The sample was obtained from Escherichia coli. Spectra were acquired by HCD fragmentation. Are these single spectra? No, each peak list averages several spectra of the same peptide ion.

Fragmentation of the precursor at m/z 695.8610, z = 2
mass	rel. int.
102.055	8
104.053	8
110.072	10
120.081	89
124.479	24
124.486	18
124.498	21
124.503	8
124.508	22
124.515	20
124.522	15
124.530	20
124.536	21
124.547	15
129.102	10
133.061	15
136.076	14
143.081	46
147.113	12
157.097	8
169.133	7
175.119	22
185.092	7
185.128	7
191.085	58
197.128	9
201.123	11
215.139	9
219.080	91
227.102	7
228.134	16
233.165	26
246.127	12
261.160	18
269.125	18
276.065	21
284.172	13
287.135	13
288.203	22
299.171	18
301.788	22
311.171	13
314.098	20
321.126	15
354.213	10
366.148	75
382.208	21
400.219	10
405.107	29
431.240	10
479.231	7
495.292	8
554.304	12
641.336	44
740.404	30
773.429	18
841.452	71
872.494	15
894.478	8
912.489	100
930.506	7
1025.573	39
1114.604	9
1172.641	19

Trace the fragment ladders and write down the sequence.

The neutral mass of the precursor (m/z 695.8610, 2+) is 1389.707 Da.

The y series goes from the C-terminus, and its starting value is water plus a proton (19.018):
y1 175.119: +156.101 = R
y2 288.203: +113.084 = L/I
y4 554.304: +266.101 = a gap consistent with E + H
y5 641.336: +87.032 = S
y6 740.404: +99.068 = V
y7 841.452: +101.048 = T
y8 912.489: +71.037 = A
y9 1025.573: +113.084 = L/I
y10 1172.641: +147.068 = F
From the final y ion to the whole peptide (MH+): 218.07 = a gap consistent with A + M(+15.99), or M + S

From a start of one proton (1.007), the b ions read from the N-terminal end:
b2 219.080: +218.073 = a gap consistent with A + M(+15.99), or M + S
b3 366.148: +147.068 = F
b4 479.231: +113.083 = L/I

Putting the steps together: <gap 218.073>FLATVS<gap 266.101>LR. This is not a full sequence. Any L could be I.

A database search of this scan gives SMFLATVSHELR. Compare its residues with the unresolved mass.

- SM: calculated 218.073, observed 218.073
- HE: calculated 266.102, observed 266.101
The whole peptide comes to 1389.707 Da, against 1389.707 measured.

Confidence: 99%
Marked peaks: y1 175.119 | y2 288.203 | y4 554.304 | y5 641.336 | y6 740.404 | y7 841.452 | y8 912.489 | y9 1025.573 | y10 1172.641 | b2 219.080 | b3 366.148 | b4 479.231 | y3-NH3 400.219 | y8-H2O 894.478 | a2 191.085 | int LA 185.128 | int TV 201.123 | int FL-CO 233.165 | int FL 261.160 | E immonium 102.055 | M immonium 104.053 | H immonium 110.072 | F immonium 120.081